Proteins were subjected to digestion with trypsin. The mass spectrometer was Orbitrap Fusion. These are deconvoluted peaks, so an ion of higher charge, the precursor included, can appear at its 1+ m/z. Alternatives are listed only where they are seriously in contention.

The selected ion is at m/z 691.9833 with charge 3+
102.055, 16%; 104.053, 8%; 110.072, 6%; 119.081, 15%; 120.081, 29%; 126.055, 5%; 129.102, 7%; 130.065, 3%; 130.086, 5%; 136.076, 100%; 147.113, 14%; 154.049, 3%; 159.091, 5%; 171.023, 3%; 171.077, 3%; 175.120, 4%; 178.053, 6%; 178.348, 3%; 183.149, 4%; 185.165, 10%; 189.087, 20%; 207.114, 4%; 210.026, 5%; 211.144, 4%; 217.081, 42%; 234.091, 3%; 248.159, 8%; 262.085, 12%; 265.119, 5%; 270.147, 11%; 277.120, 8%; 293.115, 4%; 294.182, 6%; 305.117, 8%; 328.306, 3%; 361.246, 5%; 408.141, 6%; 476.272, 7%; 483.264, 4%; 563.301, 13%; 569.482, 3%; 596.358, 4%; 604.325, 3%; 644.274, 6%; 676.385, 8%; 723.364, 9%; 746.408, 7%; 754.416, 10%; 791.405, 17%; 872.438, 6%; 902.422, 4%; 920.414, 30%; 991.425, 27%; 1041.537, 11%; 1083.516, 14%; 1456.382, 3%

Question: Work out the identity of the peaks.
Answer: 102.06 -> imm. E, 110.07 -> imm. H, 120.08 -> imm. F, 129.10 -> y1-18, 130.09 -> y1-17, 136.08 -> imm. Y, 147.11 -> y1, 248.16 -> y2, 361.25 -> y3, 408.14 -> int YED, 476.27 -> y4, 563.30 -> y5, 644.27 -> b7, 676.39 -> y6, 791.41 -> y7, 991.43 -> b10, 1083.52 -> y9

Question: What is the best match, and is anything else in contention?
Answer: GSAAHGYFEAYEDLSDLTK
Chance of being right: 99%

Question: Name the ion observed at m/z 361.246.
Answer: Assignment for m/z 361.246: y3, i.e. the last 3 residues (LTK), charge 1+.

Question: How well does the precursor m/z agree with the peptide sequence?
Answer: The calculated m/z is 691.9848, so the error is -2.2 ppm.

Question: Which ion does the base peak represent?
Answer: The peak at m/z 136.076 is imm. Y: the immonium ion of tyrosine.